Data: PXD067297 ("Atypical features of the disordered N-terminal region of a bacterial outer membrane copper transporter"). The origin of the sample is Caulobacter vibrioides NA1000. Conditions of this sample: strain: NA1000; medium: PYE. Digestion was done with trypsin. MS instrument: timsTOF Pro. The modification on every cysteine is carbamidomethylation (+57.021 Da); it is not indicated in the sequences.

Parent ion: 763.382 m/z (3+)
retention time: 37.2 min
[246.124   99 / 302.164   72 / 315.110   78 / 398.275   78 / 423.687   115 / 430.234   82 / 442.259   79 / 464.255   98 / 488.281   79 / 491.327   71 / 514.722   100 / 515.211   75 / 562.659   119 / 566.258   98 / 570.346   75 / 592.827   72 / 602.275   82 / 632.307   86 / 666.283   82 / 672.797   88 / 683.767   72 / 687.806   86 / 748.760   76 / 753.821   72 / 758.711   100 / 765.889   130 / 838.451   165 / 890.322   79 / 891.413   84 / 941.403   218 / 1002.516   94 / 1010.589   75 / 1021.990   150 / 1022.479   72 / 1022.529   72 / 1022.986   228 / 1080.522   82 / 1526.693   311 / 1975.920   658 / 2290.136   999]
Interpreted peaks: 941.403 [y8], 514.722 [y9^2 +S], 1975.920 [y18], 1080.522 [y20^2 +AL], 1021.990 [b19^2], 491.327 [b5-H2O], 1010.589 [b10-H2O]
Proposed peptide: KALPVAFTSLTMSPHCGDEVK
Estimated probability: 90%
PTMs: only the fixed ones
Formula: C100H162N26O31S2
Bond coverage: 5 of 20
Source protein: Phosphomannomutase/phosphoglucomutase (CCNA_02347, A0A0H3CAF5)
Protein positions: 386-406
Neutral mass: 2287.124 Da
Stretches of unproven order: A2-L3, P4-M12, P14-E19, V20-K21